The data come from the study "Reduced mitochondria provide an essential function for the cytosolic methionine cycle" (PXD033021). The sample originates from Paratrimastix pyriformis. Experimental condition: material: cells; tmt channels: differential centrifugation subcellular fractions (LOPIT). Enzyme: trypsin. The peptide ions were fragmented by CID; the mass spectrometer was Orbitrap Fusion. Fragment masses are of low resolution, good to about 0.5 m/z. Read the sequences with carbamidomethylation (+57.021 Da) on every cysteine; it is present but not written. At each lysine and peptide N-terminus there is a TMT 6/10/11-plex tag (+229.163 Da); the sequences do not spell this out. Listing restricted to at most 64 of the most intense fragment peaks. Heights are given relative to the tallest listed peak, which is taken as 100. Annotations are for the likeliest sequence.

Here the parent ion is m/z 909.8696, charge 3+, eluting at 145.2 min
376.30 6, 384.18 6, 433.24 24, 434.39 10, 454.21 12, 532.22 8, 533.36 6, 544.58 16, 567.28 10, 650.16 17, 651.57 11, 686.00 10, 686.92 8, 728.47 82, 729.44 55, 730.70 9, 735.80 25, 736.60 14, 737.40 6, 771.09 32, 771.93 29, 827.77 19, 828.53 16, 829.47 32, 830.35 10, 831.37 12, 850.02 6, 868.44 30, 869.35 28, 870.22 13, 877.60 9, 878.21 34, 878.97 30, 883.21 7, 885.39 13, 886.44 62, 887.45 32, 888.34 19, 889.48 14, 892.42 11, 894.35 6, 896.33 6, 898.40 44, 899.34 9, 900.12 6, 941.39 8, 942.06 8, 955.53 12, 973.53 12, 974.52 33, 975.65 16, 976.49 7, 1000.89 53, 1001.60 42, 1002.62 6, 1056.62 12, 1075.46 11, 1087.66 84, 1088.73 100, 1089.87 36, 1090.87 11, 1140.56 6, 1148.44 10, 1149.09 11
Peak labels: 376.30: y1; 433.24: y2; 532.22: y3; 728.47: y5; 829.47: y6; 886.44: y7; 973.53: y8; 877.60: y16^2+; 974.52: b8; 1087.66: b9; 686.00: b12^2+; 771.09: b14^2+; 827.77: b15^2+; 878.21: b16^2+; 1000.89: b19^2+; 1148.44: b22^2+; 955.53: y8-18; 1056.62: y9-18; 1140.56: y22-18^2+; 885.39: b7-18; 830.35: y6 13C; 887.45: y7 13C; 975.65: b8 13C
Proposed sequence: SITATSLAIPDAVALTSGTPVVGK
Conf.: 0.90
Not ruled out: none close
Modifications: only the fixed ones | Formula: C116[13C]8H213N27[15N]2O38 | Mass error: +1.3 ppm | Share of listed intensity explained: 46% | Cleavages seen: 12 of 23 | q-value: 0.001 | Neutral mass: 2726.587 Da | Termini: one end was not made by the enzyme | Residues the ladder does not order: S1-A8, P10-A12, V13-A14, P20-V21